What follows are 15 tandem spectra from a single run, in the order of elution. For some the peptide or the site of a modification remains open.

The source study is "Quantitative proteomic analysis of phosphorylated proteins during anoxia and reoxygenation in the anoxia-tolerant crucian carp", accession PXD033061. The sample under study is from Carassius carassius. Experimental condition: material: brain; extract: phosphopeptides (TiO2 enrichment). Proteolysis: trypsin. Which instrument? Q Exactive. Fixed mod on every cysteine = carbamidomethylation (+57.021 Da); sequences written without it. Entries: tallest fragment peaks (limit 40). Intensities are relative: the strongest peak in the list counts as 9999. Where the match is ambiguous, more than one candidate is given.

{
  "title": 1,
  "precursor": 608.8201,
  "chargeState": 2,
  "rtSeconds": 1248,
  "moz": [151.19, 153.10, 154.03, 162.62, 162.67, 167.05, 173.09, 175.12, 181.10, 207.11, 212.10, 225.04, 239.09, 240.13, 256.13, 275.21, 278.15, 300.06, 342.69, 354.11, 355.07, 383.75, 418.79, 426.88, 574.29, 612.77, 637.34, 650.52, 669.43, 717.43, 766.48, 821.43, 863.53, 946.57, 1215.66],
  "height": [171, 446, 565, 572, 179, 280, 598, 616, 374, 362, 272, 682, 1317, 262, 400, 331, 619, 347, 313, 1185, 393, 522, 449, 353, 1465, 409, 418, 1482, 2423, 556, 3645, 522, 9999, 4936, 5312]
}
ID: TAT(ph)PPPSPIKK, high
Chemical formula: C52H90N13O18P | Share of listed intensity explained: 56% | Cleavages seen: 5 of 10
Fragment assignments:
173.09 → b2+
256.13 → b3-H3PO4+
275.21 → y2+
354.11 → b3+
383.75 → y7++
669.43 → y6+
766.48 → y7+
863.53 → y8+
946.57 → y9-H3PO4+

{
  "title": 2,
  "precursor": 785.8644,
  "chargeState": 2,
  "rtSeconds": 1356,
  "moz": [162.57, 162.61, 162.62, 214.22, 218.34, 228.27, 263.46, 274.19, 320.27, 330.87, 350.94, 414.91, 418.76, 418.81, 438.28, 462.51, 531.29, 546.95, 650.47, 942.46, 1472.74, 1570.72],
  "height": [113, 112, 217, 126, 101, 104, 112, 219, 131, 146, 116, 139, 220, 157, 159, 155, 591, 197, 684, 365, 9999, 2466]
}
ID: RTGSVGTVS(ph)DQEVR, very low; or RTGS(ph)VGTVSDQEVR, very low; or RTGSVGT(ph)VSDQEVR, very low; or RT(ph)GSVGTVSDQEVR, very low
Fragment assignments (best match):
274.19 → y2+
531.29 → y4+
942.46 → b10-H3PO4+
1570.72 → precursor+

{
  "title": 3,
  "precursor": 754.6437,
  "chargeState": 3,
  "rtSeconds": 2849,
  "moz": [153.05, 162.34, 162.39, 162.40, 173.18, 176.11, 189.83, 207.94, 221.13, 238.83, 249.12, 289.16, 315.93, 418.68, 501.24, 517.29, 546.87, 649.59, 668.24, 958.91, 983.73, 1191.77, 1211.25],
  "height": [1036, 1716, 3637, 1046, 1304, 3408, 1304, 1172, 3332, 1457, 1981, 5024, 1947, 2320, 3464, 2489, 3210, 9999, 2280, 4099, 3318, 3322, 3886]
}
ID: FTPSPYHGM(ox)SSEGSLS(ph)PDNR, low
Fragment assignments:
221.13 → a2+
249.12 → b2+
289.16 → y2+
501.24 → y4+
668.24 → y5+

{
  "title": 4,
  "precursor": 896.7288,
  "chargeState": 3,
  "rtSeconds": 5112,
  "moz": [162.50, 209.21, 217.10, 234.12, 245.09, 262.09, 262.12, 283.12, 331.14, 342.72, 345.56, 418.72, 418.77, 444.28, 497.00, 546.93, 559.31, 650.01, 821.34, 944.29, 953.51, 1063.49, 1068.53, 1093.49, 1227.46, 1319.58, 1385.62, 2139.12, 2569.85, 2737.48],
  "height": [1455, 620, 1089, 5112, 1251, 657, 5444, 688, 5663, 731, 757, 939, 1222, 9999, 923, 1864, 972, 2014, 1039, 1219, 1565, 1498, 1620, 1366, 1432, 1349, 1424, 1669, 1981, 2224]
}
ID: NFS(ph)VTSGQSDSLSTEDSGIHDPSLK, very low; or NFSVTSGQSDSLS(ph)TEDSGIHDPSLK, very low; or NFSVTS(ph)GQSDSLSTEDSGIHDPSLK, very low; or NFSVTSGQSDS(ph)LSTEDSGIHDPSLK, very low
Fragment assignments (best match):
234.12 → a2+
245.09 → b2-NH3+
262.12 → b2+
331.14 → b3-H3PO4+
444.28 → y4+
559.31 → y5+
953.51 → y9+
1068.53 → y10+

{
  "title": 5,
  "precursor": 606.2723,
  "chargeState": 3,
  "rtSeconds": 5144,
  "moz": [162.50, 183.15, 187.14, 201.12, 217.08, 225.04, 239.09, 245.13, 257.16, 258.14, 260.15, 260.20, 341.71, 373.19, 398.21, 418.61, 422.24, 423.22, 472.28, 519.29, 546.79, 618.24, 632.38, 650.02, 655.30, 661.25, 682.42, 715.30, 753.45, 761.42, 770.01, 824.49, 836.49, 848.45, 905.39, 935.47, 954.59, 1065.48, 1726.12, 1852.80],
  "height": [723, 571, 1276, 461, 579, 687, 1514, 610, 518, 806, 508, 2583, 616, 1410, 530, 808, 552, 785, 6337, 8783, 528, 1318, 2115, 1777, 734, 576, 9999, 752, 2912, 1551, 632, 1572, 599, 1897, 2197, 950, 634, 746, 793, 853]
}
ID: T(ph)ISNEQESSELPFQK, low; or TIS(ph)NEQESSELPFQK, low
Fragment assignments (best match):
257.16 → y2-H2O+
258.14 → y2-NH3+
260.15 → y4++
373.19 → int. PFQ
398.21 → b4-H3PO4+
422.24 → y3+
519.29 → y4+
632.38 → y5+
655.30 → b6-H3PO4+
761.42 → y6+
848.45 → y7+
935.47 → y8+

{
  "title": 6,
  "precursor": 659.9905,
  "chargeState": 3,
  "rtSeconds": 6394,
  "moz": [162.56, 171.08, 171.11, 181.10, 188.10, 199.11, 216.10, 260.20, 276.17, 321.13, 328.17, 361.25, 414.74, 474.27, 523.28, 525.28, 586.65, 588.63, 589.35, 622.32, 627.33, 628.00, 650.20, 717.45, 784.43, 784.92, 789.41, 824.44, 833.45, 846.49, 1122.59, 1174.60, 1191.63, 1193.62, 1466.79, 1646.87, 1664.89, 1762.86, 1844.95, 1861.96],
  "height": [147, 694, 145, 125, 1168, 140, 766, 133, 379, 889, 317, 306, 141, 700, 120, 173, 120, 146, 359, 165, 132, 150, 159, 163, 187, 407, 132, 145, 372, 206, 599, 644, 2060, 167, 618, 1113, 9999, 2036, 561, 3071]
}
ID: NTPTFKS(ph)FEEKVETIK, medium; or NTPT(ph)FKSFEEKVETLK, very low; or NTPT(ph)FKSFEEKVETIK, very low
Fragment assignments (best match):
171.11 → int. TP-CO
181.10 → int. TP-H2O
188.10 → a2+
199.11 → int. TP
216.10 → b2+
260.20 → y2+
276.17 → int. FK
361.25 → y3+
414.74 → y7-H2O++
474.27 → int. PTFK
589.35 → y5+
627.33 → precursor-H3PO4+++
717.45 → y6+
784.43 → y13-H3PO4++
846.49 → y7+
1122.59 → y9+
1191.63 → y10-H3PO4+
1466.79 → y12-H3PO4+
1664.89 → y14-H3PO4+
1762.86 → y14+

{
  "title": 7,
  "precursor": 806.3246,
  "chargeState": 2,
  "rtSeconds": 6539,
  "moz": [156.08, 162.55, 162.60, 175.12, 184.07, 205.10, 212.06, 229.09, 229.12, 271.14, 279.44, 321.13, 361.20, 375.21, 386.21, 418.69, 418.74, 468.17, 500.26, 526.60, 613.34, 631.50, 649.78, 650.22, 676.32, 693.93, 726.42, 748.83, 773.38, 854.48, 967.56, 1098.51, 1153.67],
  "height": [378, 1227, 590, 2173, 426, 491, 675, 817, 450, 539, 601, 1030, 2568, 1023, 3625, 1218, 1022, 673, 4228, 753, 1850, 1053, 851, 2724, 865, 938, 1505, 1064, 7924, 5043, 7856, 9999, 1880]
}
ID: MT(ph)SNPNNPWEWR, low; or MTS(ph)NPNNPWEWR, low
Fragment assignments (best match):
175.12 → y1+
361.20 → y2+
676.32 → y4+
773.38 → y5+
1098.51 → y8+
Looks chimeric with: NNDDSVIQLLNPNR [z=2] - b2+ 229.09, y3+ 386.21, y4+ 500.26, y5+ 613.34, y7+ 854.48, y10+ 1153.67

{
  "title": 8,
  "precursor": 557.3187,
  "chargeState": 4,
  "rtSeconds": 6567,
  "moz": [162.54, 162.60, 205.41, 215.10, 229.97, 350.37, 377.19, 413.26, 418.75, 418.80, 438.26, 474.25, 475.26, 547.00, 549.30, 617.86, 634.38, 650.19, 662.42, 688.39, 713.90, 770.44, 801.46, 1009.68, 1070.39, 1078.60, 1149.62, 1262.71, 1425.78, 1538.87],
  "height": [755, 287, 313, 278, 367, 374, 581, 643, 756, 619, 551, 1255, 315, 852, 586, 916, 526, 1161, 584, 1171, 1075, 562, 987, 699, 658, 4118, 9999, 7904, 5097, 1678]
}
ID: RREPLPSLEAIYLITPTEK, fairly high
Chemical formula: C101H168N26O30 | Share of listed intensity explained: 73% | Cleavages seen: 7 of 18
Fragment assignments:
418.75 → b7++
474.25 → y4+
634.38 → b5-H2O+
688.39 → y6+
801.46 → y7+
1078.60 → b9+
1149.62 → b10+
1262.71 → b11+
1425.78 → b12+
1538.87 → b13+

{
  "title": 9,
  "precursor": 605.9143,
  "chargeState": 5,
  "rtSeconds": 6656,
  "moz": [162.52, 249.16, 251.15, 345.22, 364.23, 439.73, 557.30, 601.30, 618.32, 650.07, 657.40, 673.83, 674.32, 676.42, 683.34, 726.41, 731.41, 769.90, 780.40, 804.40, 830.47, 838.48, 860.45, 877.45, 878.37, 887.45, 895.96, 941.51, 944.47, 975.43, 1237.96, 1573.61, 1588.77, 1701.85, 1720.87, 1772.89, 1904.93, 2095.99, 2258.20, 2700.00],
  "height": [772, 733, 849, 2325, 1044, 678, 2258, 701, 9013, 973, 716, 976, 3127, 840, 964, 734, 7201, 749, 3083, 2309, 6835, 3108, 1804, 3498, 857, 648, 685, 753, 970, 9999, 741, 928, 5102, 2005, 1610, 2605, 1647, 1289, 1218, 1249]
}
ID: QKHPDKEMEQLIELANYQVLSQQQK, fairly high
Chemical formula: C131H213N37O43S | Share of listed intensity explained: 48% | Cleavages seen: 5 of 24
Fragment assignments:
601.30 → y5-NH3+
618.32 → y5+
673.83 → b11-H2O++
674.32 → b11-NH3++
731.41 → y6+
830.47 → y7+
887.45 → b15-NH3++
895.96 → b15++
941.51 → y8-NH3+
944.47 → b16-NH3++
1588.77 → b13-H2O+
1701.85 → b14-H2O+
1772.89 → b15-H2O+
1904.93 → b16+

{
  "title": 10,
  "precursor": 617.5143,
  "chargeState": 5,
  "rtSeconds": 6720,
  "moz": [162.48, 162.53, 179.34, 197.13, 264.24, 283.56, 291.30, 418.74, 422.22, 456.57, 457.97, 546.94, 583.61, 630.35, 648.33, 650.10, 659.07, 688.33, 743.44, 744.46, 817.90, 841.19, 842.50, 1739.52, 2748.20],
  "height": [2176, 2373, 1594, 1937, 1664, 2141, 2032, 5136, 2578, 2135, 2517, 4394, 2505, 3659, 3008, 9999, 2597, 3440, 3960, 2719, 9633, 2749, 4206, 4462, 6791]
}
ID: QRHPEKDMEQLIEMANYQVLVQQQK, fairly high
Chemical formula: C132H215N39O42S2 | Share of listed intensity explained: 34% | Cleavages seen: 6 of 24
Fragment assignments:
422.22 → b3+
630.35 → y5+
648.33 → b5+
688.33 → b11-NH3++
743.44 → y6+
817.90 → b13++
842.50 → y7+

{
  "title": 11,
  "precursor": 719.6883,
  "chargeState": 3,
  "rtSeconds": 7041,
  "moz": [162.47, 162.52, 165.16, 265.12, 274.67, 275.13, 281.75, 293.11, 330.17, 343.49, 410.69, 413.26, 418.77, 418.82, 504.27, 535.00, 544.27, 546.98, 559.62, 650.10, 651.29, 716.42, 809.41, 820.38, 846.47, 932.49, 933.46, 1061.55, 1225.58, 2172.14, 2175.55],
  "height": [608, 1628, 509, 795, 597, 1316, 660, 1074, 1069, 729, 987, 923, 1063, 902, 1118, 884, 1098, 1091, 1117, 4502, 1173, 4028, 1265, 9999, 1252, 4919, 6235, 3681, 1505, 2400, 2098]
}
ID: HHMTIAEIYESELVDIEK, fairly high
Chemical formula: C95H149N23O32S | Share of listed intensity explained: 60% | Cleavages seen: 7 of 17
Fragment assignments:
265.12 → int. YE-CO
275.13 → b2+
293.11 → int. YE
330.17 → int. SEL
410.69 → b7++
504.27 → y4+
716.42 → y6+
820.38 → b7+
932.49 → y8+
933.46 → b8+
1061.55 → y9+
1225.58 → b10+

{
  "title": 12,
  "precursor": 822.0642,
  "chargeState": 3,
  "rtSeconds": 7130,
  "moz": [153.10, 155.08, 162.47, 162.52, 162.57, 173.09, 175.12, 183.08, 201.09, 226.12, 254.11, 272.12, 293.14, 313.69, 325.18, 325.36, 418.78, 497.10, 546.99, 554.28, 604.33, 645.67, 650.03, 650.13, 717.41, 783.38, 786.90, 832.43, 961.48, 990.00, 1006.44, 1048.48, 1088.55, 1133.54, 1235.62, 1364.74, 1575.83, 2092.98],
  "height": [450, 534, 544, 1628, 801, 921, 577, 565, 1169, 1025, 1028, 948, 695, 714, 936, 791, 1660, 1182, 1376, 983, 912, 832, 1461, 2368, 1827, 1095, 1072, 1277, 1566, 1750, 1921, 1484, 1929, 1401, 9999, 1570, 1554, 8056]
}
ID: EAAVDNGSDELKFQQDLMNIAR, fairly high
Chemical formula: C103H166N30O38S | Share of listed intensity explained: 38% | Cleavages seen: 9 of 21
Fragment assignments:
173.09 → a2+
175.12 → y1+
183.08 → b2-H2O+
201.09 → b2+
254.11 → b3-H2O+
272.12 → b3+
604.33 → y5+
717.41 → y6+
832.43 → y7+
990.00 → y17++
1088.55 → y9+
1235.62 → y10+

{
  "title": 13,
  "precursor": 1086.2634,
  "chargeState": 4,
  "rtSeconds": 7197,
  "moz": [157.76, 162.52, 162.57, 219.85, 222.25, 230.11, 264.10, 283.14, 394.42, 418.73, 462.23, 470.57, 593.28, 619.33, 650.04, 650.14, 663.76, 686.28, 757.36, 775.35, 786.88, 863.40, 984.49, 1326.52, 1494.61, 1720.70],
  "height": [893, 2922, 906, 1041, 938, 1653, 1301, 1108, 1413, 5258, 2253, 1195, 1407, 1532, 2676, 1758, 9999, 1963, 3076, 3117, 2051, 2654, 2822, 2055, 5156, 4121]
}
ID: AAEVVKQEEPVITQETLPAVTQMEPEPAPTADS(ph)PTDESAR, low
Fragment assignments:
230.11 → int. TQ
462.23 → y4+
663.76 → y12++
775.35 → y7+
984.49 → b9+
1326.52 → y12+
1494.61 → y14+
1720.70 → y16+

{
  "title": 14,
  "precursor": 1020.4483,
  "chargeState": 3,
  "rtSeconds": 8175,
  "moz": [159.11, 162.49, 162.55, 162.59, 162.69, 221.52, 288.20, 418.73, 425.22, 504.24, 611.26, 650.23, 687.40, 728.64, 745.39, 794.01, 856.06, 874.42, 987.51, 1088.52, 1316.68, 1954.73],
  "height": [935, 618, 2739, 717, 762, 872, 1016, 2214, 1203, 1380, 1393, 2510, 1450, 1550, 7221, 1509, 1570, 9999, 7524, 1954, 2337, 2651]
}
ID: S(ph)VQEEMDSLEEEKESELLEAQEELR, very low; or SVQEEMDS(ph)LEEEKESELLEAQEELR, very low
Fragment assignments (best match):
288.20 → y2+
745.39 → y6+
874.42 → y7+
987.51 → y8+
1316.68 → y11+

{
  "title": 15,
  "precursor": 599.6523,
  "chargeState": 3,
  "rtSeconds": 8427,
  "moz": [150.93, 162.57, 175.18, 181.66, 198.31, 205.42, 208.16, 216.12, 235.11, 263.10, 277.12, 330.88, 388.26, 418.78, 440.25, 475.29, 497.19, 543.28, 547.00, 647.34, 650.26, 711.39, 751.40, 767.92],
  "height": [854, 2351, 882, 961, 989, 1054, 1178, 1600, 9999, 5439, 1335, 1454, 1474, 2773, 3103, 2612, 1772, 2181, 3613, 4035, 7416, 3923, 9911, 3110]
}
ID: DFLKDVAEKFESQLK, high
Chemical formula: C82H129N19O26 | Share of listed intensity explained: 59% | Cleavages seen: 7 of 14
Fragment assignments:
235.11 → a2+
263.10 → b2+
388.26 → y3+
440.25 → y7++
475.29 → y4+
647.34 → y11++
711.39 → y12++
751.40 → y6+
767.92 → y13++